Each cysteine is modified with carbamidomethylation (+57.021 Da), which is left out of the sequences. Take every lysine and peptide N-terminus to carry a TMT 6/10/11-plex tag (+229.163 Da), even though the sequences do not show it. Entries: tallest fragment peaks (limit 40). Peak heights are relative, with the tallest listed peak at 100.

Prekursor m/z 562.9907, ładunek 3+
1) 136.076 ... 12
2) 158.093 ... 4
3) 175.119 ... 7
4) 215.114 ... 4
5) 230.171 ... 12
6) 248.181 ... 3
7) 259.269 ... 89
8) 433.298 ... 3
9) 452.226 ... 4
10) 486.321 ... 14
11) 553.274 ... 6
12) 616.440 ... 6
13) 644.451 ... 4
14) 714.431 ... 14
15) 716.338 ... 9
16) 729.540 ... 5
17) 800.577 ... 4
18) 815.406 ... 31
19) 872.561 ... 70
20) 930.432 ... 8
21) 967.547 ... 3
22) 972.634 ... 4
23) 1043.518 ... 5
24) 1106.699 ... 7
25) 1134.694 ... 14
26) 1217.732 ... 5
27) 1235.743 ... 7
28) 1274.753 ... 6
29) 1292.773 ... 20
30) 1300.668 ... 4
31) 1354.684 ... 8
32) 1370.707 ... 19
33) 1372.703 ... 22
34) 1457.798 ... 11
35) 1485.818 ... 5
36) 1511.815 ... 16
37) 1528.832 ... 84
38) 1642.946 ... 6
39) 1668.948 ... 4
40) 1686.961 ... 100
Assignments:
| m/z | ion |
|---|---|
| 136.076 | Imm-Y |
| 158.093 | y1-NH3 |
| 175.119 | y1 |
| 215.114 | y2-NH3 |
| 230.171 | intact tag |
| 452.226 | y4 |
| 486.321 | b5^2+ |
| 553.274 | y5 |
| 644.451 | b2 |
| 716.338 | y6 |
| 729.540 | a3 |
| 815.406 | y7 |
| 872.561 | b4 |
| 930.432 | y8 |
| 1043.518 | y9 |
| 1106.699 | a6 |
| 1134.694 | b6 |
| 1217.732 | b7-H2O |
| 1235.743 | b7 |
| 1274.753 | b8-H2O |
| 1292.773 | b8 |
| 1686.961 | precursor |
Rank 1: GKIDVYTGYGR
P(correct): 99%
PTMs: only the fixed ones | Elemental formula: C71[13C]8H125N17[15N]2O21 | Calculated monoisotopic mass: 1685.9507 Da | Error: -0.2 ppm | Bond coverage: 8 of 10 | Species: Bacillus subtilis | Observed mass: 1685.950 Da | Order taken from the database: G1-K2, Y9-G10

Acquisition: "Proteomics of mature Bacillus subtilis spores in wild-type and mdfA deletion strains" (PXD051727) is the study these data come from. The analysed material came from Bacillus subtilis PY79. Recorded for this sample: strain: PY79; material: mature spores; extract: high pH reversed-phase peptide fraction; fraction: 5. Proteins were subjected to digestion with trypsin. These spectra were measured on Orbitrap Fusion.